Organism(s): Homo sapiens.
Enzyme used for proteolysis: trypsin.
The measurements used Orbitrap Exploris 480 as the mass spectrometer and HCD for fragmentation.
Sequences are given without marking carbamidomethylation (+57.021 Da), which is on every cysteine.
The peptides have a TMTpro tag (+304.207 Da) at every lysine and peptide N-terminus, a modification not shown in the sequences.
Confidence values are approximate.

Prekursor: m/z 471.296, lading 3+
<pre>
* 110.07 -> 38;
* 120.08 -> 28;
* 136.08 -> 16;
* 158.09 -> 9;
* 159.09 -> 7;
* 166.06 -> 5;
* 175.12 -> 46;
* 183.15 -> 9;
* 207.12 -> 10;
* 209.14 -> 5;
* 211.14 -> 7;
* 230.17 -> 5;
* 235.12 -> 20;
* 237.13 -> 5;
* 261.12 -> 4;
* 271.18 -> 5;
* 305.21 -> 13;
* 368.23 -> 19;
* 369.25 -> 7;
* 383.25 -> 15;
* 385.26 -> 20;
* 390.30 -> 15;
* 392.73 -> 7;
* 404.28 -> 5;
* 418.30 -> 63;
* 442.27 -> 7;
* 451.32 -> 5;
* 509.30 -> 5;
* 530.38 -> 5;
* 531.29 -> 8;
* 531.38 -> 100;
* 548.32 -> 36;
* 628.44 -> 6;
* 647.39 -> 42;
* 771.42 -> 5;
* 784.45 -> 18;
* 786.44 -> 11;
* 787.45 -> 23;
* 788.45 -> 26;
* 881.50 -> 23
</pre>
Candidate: ILPHVYPIR
Certainty: 99%
Modifications: only the fixed ones; Calculated monoisotopic mass: 1410.8672 Da; Protein match: Long-chain fatty acid transport protein 1 (SLC27A1, Q6PCB7); Position in protein: 412-420; Precursor neutral mass: 1410.866 Da; Stretches of unproven order: P7-I8
Assigned peaks: 531.38 [b2], 418.30 [b1], 175.12 [y1], 647.39 [y5], 110.07 [Imm-H], 548.32 [y4], 881.50 [y7], 385.26 [y3], 235.12 [internal-PH], 368.23 [y3-NH3], 784.45 [y6], 136.08 [Imm-Y], 390.30 [a1], 383.25 [b4++], 305.21 [whole tag], 207.12 [internal-PH-CO], 183.15 [internal-LP-CO], 158.09 [y1-NH3], 531.29 [y4-NH3], 392.73 [y6++], 211.14 [internal-LP], 628.44 [b3], 209.14 [internal-HV-CO], 237.13 [internal-HV], 271.18 [y2-NH3], 261.12 [internal-YP]